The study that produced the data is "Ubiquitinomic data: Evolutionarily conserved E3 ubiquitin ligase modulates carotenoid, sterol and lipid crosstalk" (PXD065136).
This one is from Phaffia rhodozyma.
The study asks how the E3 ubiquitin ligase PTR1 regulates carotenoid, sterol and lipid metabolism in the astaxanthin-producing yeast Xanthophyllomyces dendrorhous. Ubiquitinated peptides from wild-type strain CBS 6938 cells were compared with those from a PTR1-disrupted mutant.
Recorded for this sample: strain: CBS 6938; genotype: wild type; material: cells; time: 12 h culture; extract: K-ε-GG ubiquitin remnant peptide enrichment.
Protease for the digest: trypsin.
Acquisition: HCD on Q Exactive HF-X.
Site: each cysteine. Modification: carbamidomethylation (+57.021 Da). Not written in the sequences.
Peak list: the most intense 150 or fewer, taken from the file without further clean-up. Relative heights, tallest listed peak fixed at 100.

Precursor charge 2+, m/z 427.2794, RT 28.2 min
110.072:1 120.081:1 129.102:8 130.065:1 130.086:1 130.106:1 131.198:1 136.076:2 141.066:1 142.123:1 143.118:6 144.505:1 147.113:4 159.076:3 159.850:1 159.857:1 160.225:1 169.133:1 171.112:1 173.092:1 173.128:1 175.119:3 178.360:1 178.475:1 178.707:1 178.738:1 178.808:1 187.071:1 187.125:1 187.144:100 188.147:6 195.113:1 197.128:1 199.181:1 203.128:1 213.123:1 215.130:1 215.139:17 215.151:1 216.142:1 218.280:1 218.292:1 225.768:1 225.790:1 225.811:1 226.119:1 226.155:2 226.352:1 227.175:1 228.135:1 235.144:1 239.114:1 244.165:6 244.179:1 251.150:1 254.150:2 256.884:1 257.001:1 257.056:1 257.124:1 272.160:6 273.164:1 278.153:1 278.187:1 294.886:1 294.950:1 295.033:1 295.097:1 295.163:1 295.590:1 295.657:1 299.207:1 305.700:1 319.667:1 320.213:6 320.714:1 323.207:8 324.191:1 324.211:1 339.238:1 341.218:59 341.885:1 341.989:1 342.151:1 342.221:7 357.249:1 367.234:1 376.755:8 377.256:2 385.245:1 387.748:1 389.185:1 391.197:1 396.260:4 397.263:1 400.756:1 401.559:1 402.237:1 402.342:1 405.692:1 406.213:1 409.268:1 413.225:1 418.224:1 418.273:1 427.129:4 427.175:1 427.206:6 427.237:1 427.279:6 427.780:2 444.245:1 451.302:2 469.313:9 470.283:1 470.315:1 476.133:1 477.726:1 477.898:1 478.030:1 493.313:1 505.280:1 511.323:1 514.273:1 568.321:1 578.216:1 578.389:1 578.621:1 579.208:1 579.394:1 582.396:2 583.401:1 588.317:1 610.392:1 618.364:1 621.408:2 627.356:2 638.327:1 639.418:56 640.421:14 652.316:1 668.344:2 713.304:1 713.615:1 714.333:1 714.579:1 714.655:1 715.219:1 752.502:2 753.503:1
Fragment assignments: 147.113: y1, 244.165: y2, 341.218: y3, 469.313: y4, 582.396: y5, 639.418: y6, 320.213: y6^2, 752.502: y7, 376.755: y7^2, 215.139: b2, 272.160: b3, 385.245: b4, 610.392: b6, 305.700: b6^2, 129.102: y1-H2O, 130.086: y1-NH3, 226.155: y2-H2O, 323.207: y3-H2O, 324.191: y3-NH3, 451.302: y4-H2O, 197.128: b2-H2O, 254.150: b3-H2O, 367.234: b4-H2O, 187.144: a2, 357.249: a4, 418.273: prec-H2O^2, 427.279: prec^2, 143.118: LG-CO internal, 171.112: LG internal, 195.113: PP internal, 299.207: GIK internal, 339.238: IKP internal, 396.260: GIKP internal, 130.106: y1-H2O isotope, 188.147: a2 isotope, 216.142: b2 isotope, 273.164: b3 isotope, 320.714: y6^2 isotope, 324.211: y3-H2O isotope, 377.256: y7^2 isotope, 397.263: GIKP internal isotope, 427.780: prec^2 isotope, 470.315: y4 isotope, 583.401: y5 isotope, 640.421: y6 isotope, 753.503: y7 isotope
Candidates:
  TLGIKPPK: 0.99
Modified residues: none | Monoisotopic mass: 852.5433 Da | Mass error: +1.1 ppm | Explained intensity: 81% | Backbone bonds with an ion: 7 of 7 | Organism: Phaffia rhodozyma